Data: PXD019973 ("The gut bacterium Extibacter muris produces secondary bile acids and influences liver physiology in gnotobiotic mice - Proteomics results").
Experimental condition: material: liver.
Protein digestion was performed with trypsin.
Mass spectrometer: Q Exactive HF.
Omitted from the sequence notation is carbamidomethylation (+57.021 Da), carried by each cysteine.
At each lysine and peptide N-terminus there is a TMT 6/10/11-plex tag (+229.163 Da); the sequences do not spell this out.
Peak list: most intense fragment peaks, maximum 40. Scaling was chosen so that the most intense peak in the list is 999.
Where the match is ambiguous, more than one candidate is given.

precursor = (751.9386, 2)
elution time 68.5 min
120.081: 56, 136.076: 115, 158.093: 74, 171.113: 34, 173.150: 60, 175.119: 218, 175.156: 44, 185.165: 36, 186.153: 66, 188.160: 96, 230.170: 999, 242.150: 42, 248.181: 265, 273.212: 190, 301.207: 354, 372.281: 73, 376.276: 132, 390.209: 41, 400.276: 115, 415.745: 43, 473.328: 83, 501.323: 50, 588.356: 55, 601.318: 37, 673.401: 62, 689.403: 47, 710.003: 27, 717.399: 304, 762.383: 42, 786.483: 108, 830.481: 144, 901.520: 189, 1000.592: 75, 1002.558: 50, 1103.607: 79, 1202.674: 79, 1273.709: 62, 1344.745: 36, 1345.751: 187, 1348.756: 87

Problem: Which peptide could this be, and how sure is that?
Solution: AVTSEIAVLQSR
Probability correct: 0.99

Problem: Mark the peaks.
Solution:
158.093: y1-NH3
171.113: int AV
175.119: y1
230.170: tag ion
242.150: int LQ
273.212: a1
301.207: b1
372.281: a2
390.209: y3
400.276: b2
473.328: a3
501.323: b3
588.356: b4
673.401: y6
689.403: a5
717.399: b5
786.483: y7
830.481: b6
901.520: b7
1000.592: b8
1002.558: y9
1103.607: y10
1202.674: y11